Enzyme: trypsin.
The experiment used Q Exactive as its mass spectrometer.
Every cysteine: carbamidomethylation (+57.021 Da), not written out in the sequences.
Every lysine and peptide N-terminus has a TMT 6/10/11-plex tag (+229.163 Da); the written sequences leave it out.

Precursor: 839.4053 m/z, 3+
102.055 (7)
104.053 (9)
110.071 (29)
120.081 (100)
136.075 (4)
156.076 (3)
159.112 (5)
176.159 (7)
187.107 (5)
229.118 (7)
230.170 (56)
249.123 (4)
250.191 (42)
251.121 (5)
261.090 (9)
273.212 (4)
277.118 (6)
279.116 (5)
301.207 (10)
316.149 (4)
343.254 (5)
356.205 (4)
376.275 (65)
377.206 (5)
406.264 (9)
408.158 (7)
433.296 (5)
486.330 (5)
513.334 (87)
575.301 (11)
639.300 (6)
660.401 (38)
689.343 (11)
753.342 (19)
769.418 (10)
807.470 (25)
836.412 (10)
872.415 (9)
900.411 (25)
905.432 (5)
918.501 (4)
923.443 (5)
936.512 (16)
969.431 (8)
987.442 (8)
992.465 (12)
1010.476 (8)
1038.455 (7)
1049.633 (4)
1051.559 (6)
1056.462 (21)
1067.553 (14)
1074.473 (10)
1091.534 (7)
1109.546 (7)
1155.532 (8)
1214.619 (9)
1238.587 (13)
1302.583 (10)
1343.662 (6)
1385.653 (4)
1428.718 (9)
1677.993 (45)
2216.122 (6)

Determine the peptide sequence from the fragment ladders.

The precursor at m/z 839.4053, charge 3+, has a neutral mass of 2515.194 Da.

y ladder, starting at 19.018 for water plus a proton, read from the C-terminus:
y1 376.275: +357.257 = K(+229.16)
y2 513.334: +137.059 = H
y3 660.401: +147.067 = F
y4 807.470: +147.069 = F
y5 936.512: +129.042 = E
y6 1067.553: +131.041 = M
y7 1214.619: +147.066 = F
y8 1343.662: +129.043 = E
Difference between MH+ and the last y ion: 1172.54 = an unassigned stretch

b ladder (N-terminus first), start = proton (1.007):
b1 377.206: +376.199 = M(+15.99) with the terminal +229.16
b3 639.300: +262.094 = a gap (could be D + F, or M + M, in either order)
b4 753.342: +114.042 = N
b5 900.411: +147.069 = F
b6 987.442: +87.031 = S
b7 1074.473: +87.031 = S
b9 1302.583: +228.110 = a gap (could be D + L/I, or E + V, or M + P, in either order)

b 1074.473 plus y 1343.662 differs from the neutral mass plus two protons by 99.07 = V

Putting the steps together: M[+15.9949](262.094 Da)NFSSVEFMEFFHK. This is not a full sequence.

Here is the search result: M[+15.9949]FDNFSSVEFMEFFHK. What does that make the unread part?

FD accounts for the 262.094 gap (calc. 262.095).
Total: 2515.196 Da calculated, 2515.194 Da from the precursor.

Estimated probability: 99%
Fragment matches: 102.055 [imm E]; 104.053 [imm M]; 110.071 [imm H]; 120.081 [imm F]; 159.112 [internal SV-28]; 187.107 [internal SV]; 229.118 [internal VE]; 230.170 [intact tag]; 249.123 [internal EF-28]; 251.121 [internal FM-28]; 261.090 [internal ME]; 277.118 [internal EF]; 279.116 [internal FM]; 316.149 [internal SVE]; 376.275 [y1]; 377.206 [b1]; 408.158 [internal EFM]; 513.334 [y2]; 575.301 [b3-64]; 639.300 [b3]; 660.401 [y3]; 689.343 [b4-64]; 753.342 [b4]; 807.470 [y4]; 836.412 [b5-64]; 872.415 [a5]; 900.411 [b5]; 918.501 [y5-18]; 923.443 [b6-64]; 936.512 [y5]; 969.431 [b6-18]; 987.442 [b6]; 1010.476 [b7-64]; 1056.462 [b7-18]; 1067.553 [y6]; 1074.473 [b7]; 1109.546 [b8-64]; 1155.532 [b8-18]; 1214.619 [y7]; 1238.587 [b9-64]; 1302.583 [b9]; 1343.662 [y8]; 1385.653 [b10-64]